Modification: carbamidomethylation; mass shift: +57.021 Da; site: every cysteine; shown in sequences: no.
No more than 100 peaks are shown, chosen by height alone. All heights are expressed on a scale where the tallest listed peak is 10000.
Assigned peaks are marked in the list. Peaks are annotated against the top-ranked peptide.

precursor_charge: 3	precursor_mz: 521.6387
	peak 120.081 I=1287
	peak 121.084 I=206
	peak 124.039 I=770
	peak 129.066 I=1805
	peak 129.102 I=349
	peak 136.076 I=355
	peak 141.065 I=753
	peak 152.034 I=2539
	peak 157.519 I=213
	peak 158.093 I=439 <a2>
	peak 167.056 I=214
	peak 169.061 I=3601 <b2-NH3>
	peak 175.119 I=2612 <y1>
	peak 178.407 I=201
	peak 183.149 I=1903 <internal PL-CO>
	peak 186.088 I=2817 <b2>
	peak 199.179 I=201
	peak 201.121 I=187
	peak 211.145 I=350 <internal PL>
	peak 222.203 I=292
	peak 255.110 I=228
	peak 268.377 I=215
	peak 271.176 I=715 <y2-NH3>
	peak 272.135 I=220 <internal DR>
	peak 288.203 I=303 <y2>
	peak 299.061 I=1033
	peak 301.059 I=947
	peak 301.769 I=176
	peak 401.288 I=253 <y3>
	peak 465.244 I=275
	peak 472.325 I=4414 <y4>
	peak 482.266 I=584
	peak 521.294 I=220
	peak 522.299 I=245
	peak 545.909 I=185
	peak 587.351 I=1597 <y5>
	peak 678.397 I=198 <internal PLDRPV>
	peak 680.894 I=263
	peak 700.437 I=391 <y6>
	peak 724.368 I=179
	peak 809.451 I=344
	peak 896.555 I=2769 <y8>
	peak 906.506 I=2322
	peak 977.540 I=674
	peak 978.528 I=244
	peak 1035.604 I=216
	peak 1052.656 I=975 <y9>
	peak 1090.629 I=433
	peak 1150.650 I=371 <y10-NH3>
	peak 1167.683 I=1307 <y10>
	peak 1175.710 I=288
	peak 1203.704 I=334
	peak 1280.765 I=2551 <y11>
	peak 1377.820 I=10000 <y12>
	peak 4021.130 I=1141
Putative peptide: GQPLDRPVLDALLR (confidence 99%)
Modified residues: none | Molecular formula: C69H119N21O20 | Calculated monoisotopic mass: 1561.8940 Da | Precursor error: +0.2 ppm | Observed mass: 1561.894 Da

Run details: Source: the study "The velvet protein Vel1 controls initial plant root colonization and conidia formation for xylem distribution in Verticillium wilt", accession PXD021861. Biological source: Verticillium dahliae JR2. Experimental condition: strain: JR2; material: mycelium; medium: potato dextrose medium; time: 72 h growth; extract: GFP-Trap affinity pull-down. The sample was digested using trypsin. Measured on Q Exactive HF. These are deconvoluted peaks, so an ion of higher charge, the precursor included, can appear at its 1+ m/z.